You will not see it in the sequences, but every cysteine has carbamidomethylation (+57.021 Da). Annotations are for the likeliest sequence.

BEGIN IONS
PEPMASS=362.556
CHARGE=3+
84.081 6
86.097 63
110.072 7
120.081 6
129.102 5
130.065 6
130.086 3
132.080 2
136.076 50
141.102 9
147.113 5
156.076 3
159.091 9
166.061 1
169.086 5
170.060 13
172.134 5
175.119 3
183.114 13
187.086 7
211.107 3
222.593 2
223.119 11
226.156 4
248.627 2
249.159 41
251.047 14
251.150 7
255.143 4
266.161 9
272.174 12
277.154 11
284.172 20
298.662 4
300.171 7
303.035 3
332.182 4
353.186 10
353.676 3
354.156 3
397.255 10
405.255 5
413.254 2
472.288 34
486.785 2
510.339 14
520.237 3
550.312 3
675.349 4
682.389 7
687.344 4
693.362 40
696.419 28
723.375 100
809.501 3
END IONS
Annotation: 147.11 y1 +K | 284.17 y2 +H | 397.26 y3 +I | 510.34 y4 +L | 696.42 y5 +W | 809.50 y6 +L | 405.26 y6^2 | 486.79 y7^2 +Y | 277.15 b2 +LY | 129.10 y1-H2O | 130.09 y1-NH3 | 266.16 y2-H2O | 249.16 a2 | 251.15 int IH | 272.17 int LW-CO | 300.17 int LW | 413.25 int LWL | 550.31 int WLIH | 84.08 Imm-K-NH3 | 86.10 Imm-L/I | 110.07 Imm-H | 136.08 Imm-Y | 159.09 Imm-W
First choice: LYLWLIHK (70%); or LYIWLIHK (30%)
Observed mass: 1084.646 Da

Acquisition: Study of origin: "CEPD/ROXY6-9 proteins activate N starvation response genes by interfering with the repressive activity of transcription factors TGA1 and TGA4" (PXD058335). Sample organism: Arabidopsis thaliana. Sample details: strain: Col-0; material: root; treatment: biotin 150 µM, 1 h; extract: streptavidin pull-down of biotinylated proteins. Proteolysis: trypsin. For these measurements the instrument was Q Exactive HF. Fragment m/z values are singly charged equivalents where a charge could be assigned, and as recorded otherwise.